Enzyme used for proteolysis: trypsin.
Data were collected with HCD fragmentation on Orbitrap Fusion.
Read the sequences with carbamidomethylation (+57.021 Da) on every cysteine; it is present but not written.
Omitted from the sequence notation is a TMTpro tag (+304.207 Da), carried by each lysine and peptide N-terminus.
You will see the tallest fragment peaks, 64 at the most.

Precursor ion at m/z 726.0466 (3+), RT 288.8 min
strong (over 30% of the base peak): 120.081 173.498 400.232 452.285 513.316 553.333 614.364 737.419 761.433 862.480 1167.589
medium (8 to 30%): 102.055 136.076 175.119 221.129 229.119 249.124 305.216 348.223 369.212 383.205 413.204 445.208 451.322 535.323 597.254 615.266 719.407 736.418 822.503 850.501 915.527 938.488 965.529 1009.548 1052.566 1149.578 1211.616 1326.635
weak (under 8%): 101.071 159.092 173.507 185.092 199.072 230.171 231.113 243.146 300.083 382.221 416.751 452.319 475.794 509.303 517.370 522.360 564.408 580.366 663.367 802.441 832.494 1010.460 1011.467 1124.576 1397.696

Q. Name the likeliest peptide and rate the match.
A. FTPSLDSDFTFTLPAGR (confident, 99%)

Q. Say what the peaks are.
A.
ion	m/z
y(1)	175.119
y(4)	400.232
y(5)	513.316
y(6)	614.364
y(7)	761.433
y(8)	862.480
y(9)	1009.548
y(10)	1124.576
y(11)	1211.616
y(12)	1326.635
b(1)	452.285
b(2)	553.333
b(4)	737.419
b(5)	850.501
b(6)	965.529
b(7)	1052.566
b(8)	1167.589
y(4)-H2O	382.221
y(4)-NH3	383.205
b(2)-H2O	535.323
b(4)-H2O	719.407
b(5)-H2O	832.494
b(8)-H2O	1149.578
b(10)-H2O	1397.696
a(5)	822.503
internal PS	185.092
internal FT-CO	221.129
internal LD	229.119
internal FT-H2O	231.113
internal FT	249.124
internal PSLD	413.204
internal PSLDSD	615.266
imm(F)	120.081
whole tag	305.216

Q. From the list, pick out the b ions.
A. b1, b2, b4, b5, b6, b7 and b8.

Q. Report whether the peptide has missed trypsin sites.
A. It has none.

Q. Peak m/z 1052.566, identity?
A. Identity of m/z 1052.566: b(7) - the first 7 residues (FTPSLDS), charge 1+.

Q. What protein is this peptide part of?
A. Transmembrane emp24 domain-containing protein 5 (Tmed5, Q9CXE7), residues 28 to 44.